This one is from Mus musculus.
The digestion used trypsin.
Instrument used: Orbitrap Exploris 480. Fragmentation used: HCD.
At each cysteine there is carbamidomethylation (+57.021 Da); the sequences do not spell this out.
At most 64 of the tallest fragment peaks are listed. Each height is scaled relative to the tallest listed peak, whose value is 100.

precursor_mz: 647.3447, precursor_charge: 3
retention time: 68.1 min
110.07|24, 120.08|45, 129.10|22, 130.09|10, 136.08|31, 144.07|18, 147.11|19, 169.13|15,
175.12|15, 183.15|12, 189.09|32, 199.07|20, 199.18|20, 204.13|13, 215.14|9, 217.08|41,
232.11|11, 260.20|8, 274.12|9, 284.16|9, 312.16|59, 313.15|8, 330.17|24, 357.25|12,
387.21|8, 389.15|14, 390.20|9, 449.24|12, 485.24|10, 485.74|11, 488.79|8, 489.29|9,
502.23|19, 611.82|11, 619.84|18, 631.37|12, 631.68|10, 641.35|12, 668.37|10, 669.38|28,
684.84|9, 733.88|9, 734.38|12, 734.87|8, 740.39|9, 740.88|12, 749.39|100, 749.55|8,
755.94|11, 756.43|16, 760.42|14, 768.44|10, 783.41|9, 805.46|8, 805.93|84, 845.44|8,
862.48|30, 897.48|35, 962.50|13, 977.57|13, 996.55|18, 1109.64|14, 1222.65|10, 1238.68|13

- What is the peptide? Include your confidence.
  DTLLCVEIVHELKGEGK
Assignment confidence: almost certain
Other candidates: nothing close

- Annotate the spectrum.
  y_13²⁺ = 749.39, y_14²⁺ = 805.93, b_3-H2O = 312.16, b_2 = 217.08, y_8 = 897.48, a_2 = 189.09, y_15²⁺ = 862.48, y_12²⁺ = 669.38, b_3 = 330.17, H immonium = 110.07, y_1-H2O = 129.10, b_2-H2O = 199.07, int. LCVE = 502.23, y_1 = 147.11, y_11²⁺ = 619.84, y_9 = 996.55, int. CVE = 389.15, y_10 = 1109.64, y_7 = 760.42, y_11 = 1238.68, y_2 = 204.13, y_8²⁺ = 449.24, y_13-NH3²⁺ = 740.88, y_6 = 631.37, y_1-NH3 = 130.09, int. TL = 215.14, y_4 = 390.20, int. LC = 274.12, y_13-H2O²⁺ = 740.39, int. LLC = 387.21

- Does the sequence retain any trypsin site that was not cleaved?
  Missed after K13; count 1.

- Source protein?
  Cap-specific mRNA (nucleoside-2'-O-)-methyltransferase 1 (Cmtr1, Q9DBC3), residues 633 to 649.

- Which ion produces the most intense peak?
  The signal at m/z 749.39 is annotated y_13²⁺: the last 13 residues (CVEIVHELKGEGK), charge 2+.

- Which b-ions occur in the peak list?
  b2 and b3.